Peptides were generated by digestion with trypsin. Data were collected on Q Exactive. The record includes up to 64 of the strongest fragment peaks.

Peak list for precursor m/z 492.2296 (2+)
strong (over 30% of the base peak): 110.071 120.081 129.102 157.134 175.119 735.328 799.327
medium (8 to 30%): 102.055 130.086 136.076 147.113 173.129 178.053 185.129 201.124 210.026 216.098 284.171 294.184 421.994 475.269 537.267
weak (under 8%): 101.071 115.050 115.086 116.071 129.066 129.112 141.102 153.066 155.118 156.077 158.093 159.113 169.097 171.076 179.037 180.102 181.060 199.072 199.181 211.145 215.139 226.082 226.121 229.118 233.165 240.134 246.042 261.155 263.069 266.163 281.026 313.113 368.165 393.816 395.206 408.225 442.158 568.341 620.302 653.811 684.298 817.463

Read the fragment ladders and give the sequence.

For precursor m/z 492.2296 and charge 2+: neutral mass 982.445 Da.

The y series goes from the C-terminus, and its starting value is water plus a proton (19.018):
y1 147.113: +128.095 = K
y2 294.184: +147.071 = F
y3 408.225: +114.041 = N
y4 537.267: +129.042 = E
y5 684.298: +147.031 = M(+15.99)
y6 799.327: +115.029 = D
From the final y ion to the full peptide (MH+): 184.12 = a gap that may be A + L/I (this step gives no order)

That gives [184.12]DM(+15.99)ENFK; these steps do not settle the rest.

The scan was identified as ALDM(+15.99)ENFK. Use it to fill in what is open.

AL weighs 184.121, for the gap of 184.12.
Calculated mass 982.443 Da; observed 982.445 Da.

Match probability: 99%
Peak annotations: [(129.10, "y1-H2O"), (157.13, "a2"), (120.08, "imm. F"), (735.33, "y6-CH4SO"), (799.33, "y6"), (147.11, "y1"), (130.09, "y1-NH3"), (102.06, "imm. E"), (185.13, "b2"), (537.27, "y4"), (294.18, "y2"), (408.23, "y3"), (684.30, "y5"), (620.30, "y5-CH4SO")]